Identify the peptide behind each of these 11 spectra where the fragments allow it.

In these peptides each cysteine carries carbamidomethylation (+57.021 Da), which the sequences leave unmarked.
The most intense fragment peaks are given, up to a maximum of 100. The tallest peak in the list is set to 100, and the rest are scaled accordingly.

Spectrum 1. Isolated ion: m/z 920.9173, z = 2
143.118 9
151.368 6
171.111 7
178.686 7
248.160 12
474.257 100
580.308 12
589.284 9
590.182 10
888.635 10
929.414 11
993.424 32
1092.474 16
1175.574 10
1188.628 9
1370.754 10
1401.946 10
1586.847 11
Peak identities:
| m/z | ion |
|---|---|
| 143.12 | a2 |
| 171.11 | b2 |
| 248.16 | y2 |
| 474.26 | y4 |
| 589.28 | y5 |
| 929.41 | y8-CH4SO |
| 993.42 | y8 |
| 1092.47 | y9 |
Leading candidate: GLSTENFVM[+15.9949]EQDPETK [90%]
Bonds covered: 6 of 15

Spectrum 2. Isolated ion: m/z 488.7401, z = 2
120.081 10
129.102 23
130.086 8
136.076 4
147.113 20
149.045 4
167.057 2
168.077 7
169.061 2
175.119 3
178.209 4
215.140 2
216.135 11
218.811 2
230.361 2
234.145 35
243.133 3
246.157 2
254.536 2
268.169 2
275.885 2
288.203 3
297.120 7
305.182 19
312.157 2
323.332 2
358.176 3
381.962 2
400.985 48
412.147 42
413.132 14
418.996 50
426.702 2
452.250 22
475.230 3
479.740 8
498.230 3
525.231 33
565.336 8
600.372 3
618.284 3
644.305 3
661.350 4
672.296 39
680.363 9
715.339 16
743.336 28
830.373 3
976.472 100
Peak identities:
| m/z | ion |
|---|---|
| 120.08 | imm F |
| 129.10 | y1-H2O |
| 130.09 | y1-NH3 |
| 147.11 | y1 |
| 168.08 | b2-H2O |
| 169.06 | b2-NH3 |
| 216.14 | y2-H2O |
| 234.15 | y2 |
| 297.12 | b3 |
| 305.18 | y3 |
| 412.15 | b4 |
| 452.25 | y4 |
| 479.74 | precursor-H2O++ |
| 525.23 | b5 |
| 565.34 | y5 |
| 644.31 | a6 |
| 672.30 | b6 |
| 680.36 | y6 |
| 715.34 | a7 |
| 743.34 | b7 |
| 830.37 | b8 |
| 976.47 | precursor |
Leading candidate: QGE[-18.0106]DIFASK [85%]
Bonds covered: 6 of 8

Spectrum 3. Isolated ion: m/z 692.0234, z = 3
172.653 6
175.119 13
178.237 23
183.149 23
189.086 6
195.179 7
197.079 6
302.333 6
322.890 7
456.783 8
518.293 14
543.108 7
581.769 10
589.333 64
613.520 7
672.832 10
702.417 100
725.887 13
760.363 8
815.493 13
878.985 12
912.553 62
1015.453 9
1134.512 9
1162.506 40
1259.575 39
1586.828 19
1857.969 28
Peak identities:
| m/z | ion |
|---|---|
| 175.12 | y1 |
| 189.09 | a2 |
| 456.78 | y8++ |
| 518.29 | y4 |
| 581.77 | b10++ |
| 589.33 | y5 |
| 702.42 | y6 |
| 815.49 | y7 |
| 878.99 | y15++ |
| 912.55 | y8 |
| 1162.51 | b10 |
| 1259.58 | b11 |
| 1586.83 | y13 |
| 1857.97 | y16 |
Leading candidate: DTTGIHLWSEPILATLER plus a sodium ion in place of a proton (+21.982 Da), site not determined [90%]
Species: Trichoplusia ni

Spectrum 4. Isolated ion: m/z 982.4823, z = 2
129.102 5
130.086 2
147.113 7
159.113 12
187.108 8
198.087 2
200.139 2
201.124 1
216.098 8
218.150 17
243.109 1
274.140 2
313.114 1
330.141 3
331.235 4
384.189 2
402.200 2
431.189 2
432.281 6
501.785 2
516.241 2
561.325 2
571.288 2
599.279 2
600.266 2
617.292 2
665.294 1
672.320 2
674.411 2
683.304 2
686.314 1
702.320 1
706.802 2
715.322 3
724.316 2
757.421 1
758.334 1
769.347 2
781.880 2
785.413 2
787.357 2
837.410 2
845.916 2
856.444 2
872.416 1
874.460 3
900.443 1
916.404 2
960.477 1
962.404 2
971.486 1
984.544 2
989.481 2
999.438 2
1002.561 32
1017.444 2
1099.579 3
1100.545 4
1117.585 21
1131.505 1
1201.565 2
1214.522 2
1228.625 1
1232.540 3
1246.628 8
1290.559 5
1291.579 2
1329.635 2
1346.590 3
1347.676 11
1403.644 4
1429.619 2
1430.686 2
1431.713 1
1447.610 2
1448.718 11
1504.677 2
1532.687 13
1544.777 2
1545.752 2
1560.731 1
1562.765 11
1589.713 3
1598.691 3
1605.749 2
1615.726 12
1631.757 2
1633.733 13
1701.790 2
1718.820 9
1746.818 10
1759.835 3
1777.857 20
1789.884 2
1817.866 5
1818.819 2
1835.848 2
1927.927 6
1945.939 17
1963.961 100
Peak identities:
| m/z | ion |
|---|---|
| 129.10 | y1-H2O |
| 130.09 | y1-NH3 |
| 147.11 | y1 |
| 159.11 | a2 |
| 187.11 | b2 |
| 198.09 | int SQ-H2O |
| 200.14 | y2-H2O |
| 201.12 | y2-NH3 |
| 216.10 | int SQ |
| 218.15 | y2 |
| 243.11 | int QN |
| 274.14 | b3 |
| 330.14 | int SQN |
| 331.24 | y3 |
| 384.19 | b4-H2O |
| 402.20 | b4 |
| 431.19 | int SQNT |
| 432.28 | y4 |
| 501.79 | y9++ |
| 516.24 | b5 |
| 561.33 | y5 |
| 599.28 | b6-H2O |
| 600.27 | b6-NH3 |
| 617.29 | b6 |
| 674.41 | y6 |
| 702.32 | b13++ |
| 758.33 | b14-NH3++ |
| 781.88 | y14++ |
| 837.41 | y15-NH3++ |
| 845.92 | y15++ |
| 962.40 | b9 |
| 984.54 | y9-H2O |
| 1002.56 | y9 |
| 1099.58 | y10-H2O |
| 1117.59 | y10 |
| 1228.63 | y11-H2O |
| 1246.63 | y11 |
| 1290.56 | b12 |
| 1347.68 | y12 |
| 1403.64 | b13 |
| 1431.71 | y13-NH3 |
| 1448.72 | y13 |
| 1532.69 | b14 |
| 1545.75 | y14-NH3 |
| 1562.77 | y14 |
| 1605.75 | a15 |
| 1615.73 | b15-H2O |
| 1633.73 | b15 |
| 1718.82 | a16 |
| 1746.82 | b16 |
| 1759.84 | y16-H2O |
| 1777.86 | y16 |
| 1817.87 | b17 |
| 1963.96 | precursor |
Leading candidate: SVSQNTTEN[+0.9840]GRDIETIAK [99%]
Bonds covered: 14 of 17 | Species: Trichoplusia ni

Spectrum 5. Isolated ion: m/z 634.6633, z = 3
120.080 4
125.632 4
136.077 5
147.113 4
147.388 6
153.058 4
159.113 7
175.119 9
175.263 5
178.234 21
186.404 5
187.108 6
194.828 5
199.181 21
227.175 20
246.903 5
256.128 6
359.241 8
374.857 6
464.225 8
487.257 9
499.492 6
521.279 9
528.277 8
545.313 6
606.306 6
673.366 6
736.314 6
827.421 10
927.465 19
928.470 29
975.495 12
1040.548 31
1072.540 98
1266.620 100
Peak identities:
| m/z | ion |
|---|---|
| 159.11 | a2 |
| 175.12 | y1 |
| 187.11 | b2 |
| 256.13 | b3-H2O |
| 359.24 | y3 |
| 487.26 | b6 |
| 528.28 | y5-NH3 |
| 545.31 | y5 |
| 673.37 | y6 |
| 975.50 | y10 |
| 1072.54 | y11 |
Leading candidate: VSSAAAVATAPGSSAQADALR at M+1 [90%]
Bonds covered: 8 of 20 | Species: Trichoplusia ni

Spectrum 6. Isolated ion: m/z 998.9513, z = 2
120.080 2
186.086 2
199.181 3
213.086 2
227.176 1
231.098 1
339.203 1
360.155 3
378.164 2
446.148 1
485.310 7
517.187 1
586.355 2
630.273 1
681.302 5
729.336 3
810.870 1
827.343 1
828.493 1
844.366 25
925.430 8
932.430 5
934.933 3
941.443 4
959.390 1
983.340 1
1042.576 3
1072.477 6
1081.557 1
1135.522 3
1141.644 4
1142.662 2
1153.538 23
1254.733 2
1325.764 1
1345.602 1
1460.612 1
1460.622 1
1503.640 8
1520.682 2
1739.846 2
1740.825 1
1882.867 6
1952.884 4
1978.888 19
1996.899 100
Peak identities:
| m/z | ion |
|---|---|
| 120.08 | imm F |
| 213.09 | b2-H2O |
| 231.10 | b2 |
| 360.16 | b3-H2O |
| 378.16 | b3 |
| 681.30 | y5 |
| 827.34 | y6-NH3 |
| 844.37 | y6 |
| 925.43 | b8 |
| 932.43 | b15++ |
| 959.39 | y7 |
| 1072.48 | y8 |
| 1135.52 | b10-H2O |
| 1153.54 | b10 |
| 1503.64 | y12-NH3 |
| 1520.68 | y12 |
| 1996.90 | precursor |
Leading candidate: ETFVPLTDIDYPYMRD with a sodium ion in place of a proton (+21.982 Da); the site is not settled [90%]
Species: Trichoplusia ni

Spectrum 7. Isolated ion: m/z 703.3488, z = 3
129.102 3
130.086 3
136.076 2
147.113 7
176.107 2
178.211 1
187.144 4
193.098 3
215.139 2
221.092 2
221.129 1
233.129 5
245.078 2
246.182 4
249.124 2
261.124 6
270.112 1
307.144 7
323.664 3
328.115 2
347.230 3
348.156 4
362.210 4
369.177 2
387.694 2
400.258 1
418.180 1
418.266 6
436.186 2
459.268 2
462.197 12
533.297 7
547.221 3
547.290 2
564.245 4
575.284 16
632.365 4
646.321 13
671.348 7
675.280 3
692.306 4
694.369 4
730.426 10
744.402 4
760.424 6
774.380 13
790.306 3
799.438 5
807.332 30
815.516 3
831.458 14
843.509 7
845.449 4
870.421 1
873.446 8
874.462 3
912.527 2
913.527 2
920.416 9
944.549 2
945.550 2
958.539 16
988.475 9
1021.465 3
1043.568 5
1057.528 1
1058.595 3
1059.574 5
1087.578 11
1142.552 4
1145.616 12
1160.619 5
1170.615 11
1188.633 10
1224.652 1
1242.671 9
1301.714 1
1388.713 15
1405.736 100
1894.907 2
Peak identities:
| m/z | ion |
|---|---|
| 129.10 | y1-H2O |
| 130.09 | y1-NH3 |
| 136.08 | imm Y |
| 147.11 | y1 |
| 187.14 | a2 |
| 215.14 | b2 |
| 307.14 | y2 |
| 418.18 | y3-H2O |
| 436.19 | y3 |
| 547.22 | y4-NH3 |
| 564.25 | y4 |
| 675.28 | y5-NH3 |
| 692.31 | y5 |
| 730.43 | b6 |
| 790.31 | y6-NH3 |
| 807.33 | y6 |
| 815.52 | a7 |
| 843.51 | b7 |
| 920.42 | y7 |
| 958.54 | b8 |
| 1021.47 | y8 |
| 1087.58 | b9 |
| 1170.62 | b10-H2O |
| 1188.63 | b10 |
| 1301.71 | b11 |
Leading candidate: LTYRPVIDETLN[+0.9840]QQECK [98%]
Bonds covered: 12 of 16 | Species: Trichoplusia ni

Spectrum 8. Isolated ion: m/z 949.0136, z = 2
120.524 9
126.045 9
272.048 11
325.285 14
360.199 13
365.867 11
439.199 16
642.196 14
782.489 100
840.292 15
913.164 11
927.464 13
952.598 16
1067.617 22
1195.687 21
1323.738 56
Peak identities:
| m/z | ion |
|---|---|
| 360.20 | y3 |
| 782.49 | y7 |
| 952.60 | y9 |
| 1067.62 | y10 |
| 1195.69 | y11 |
| 1323.74 | y12 |
Leading candidate: ELMTVQQN[+0.9840]AVPVLLQGR [90%]
Bonds covered: 6 of 16 | Species: Trichoplusia ni

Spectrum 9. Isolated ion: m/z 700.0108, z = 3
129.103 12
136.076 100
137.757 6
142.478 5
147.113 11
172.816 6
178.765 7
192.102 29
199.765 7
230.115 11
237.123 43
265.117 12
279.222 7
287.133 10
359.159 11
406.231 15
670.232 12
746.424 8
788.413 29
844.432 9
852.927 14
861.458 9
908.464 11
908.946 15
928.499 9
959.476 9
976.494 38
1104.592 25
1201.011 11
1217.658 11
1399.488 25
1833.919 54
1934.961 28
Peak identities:
| m/z | ion |
|---|---|
| 129.10 | y1-H2O |
| 136.08 | imm Y |
| 147.11 | y1 |
| 230.12 | int TQ |
| 237.12 | a2 |
| 265.12 | b2 |
| 359.16 | int ETQ |
| 406.23 | y4 |
| 788.41 | y14++ |
| 844.43 | y8-NH3 |
| 852.93 | y15++ |
| 861.46 | y8 |
| 908.46 | y16-H2O++ |
| 908.95 | y16-NH3++ |
| 959.48 | y9-NH3 |
| 976.49 | y9 |
| 1104.59 | y10 |
| 1217.66 | y11 |
| 1833.92 | y16 |
| 1934.96 | y17 |
Leading candidate: YTEETQELKN[+0.9840]DLNISTAK [75%]; or YTEETQELKNDLN[+0.9840]ISTAK [20%]
Same sequence; the site is what is uncertain.
Species: Trichoplusia ni

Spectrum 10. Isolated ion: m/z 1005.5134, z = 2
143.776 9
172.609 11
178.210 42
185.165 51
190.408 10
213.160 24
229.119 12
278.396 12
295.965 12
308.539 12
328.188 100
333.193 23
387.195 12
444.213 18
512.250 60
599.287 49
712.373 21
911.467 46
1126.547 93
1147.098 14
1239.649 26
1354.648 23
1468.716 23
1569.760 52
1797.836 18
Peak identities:
| m/z | ion |
|---|---|
| 185.17 | a2 |
| 213.16 | b2 |
| 229.12 | int DL |
| 328.19 | b3 |
| 444.21 | int DLTN |
| 512.25 | y3 |
| 599.29 | y4 |
| 712.37 | y5 |
| 911.47 | y7 |
| 1126.55 | y9 |
| 1239.65 | y10 |
| 1354.65 | y11 |
| 1468.72 | y12 |
| 1569.76 | y13 |
| 1797.84 | y15 |
Leading candidate: IVDLTNDISQAQISYW[+15.9949]K [40%]

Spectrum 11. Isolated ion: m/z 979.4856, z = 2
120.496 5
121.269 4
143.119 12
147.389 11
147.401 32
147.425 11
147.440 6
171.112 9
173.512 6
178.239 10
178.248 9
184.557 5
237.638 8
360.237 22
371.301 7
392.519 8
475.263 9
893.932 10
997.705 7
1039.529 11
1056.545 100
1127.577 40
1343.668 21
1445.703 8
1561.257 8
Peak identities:
| m/z | ion |
|---|---|
| 143.12 | a2 |
| 171.11 | b2 |
| 360.24 | y3 |
| 475.26 | y4 |
| 893.93 | y16++ |
| 1039.53 | y9-NH3 |
| 1056.55 | y9 |
| 1127.58 | y10 |
| 1343.67 | y12 |
Leading candidate: AVLNDTSEAPNEQLDGRK at M+1 [90%]
Bonds covered: 6 of 17 | Species: Trichoplusia ni

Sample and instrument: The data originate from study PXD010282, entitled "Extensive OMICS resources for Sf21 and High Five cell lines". Species listed for the study: Spodoptera frugiperda and Trichoplusia ni. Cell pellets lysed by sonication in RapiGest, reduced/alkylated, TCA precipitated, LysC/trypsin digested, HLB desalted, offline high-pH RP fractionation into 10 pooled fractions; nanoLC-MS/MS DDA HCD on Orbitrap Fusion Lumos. Peptides were generated by digestion with trypsin. Charge deconvolution was applied to those fragments whose charge was readable.